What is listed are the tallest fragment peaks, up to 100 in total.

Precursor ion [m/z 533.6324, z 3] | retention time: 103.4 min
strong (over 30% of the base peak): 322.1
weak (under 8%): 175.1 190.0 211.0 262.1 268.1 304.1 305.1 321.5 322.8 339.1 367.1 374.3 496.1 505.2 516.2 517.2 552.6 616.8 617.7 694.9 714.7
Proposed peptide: LN(-17.03)GVELLDKETTRK [tentative, 40%]; or none of these [tentative, 60%]
Ion assignments: 211.0 b2, 305.1 b6++, 339.1 a4, 367.1 b4, 496.1 b5, 505.2 y4, 616.8 y10++

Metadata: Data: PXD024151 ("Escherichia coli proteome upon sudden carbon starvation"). Source organism: Escherichia coli. The sample: material: cells. Protein digestion was performed with trypsin. Fragmentation was carried out by CID, with LTQ Orbitrap Elite as the instrument. Fragment tolerance: 0.5 m/z.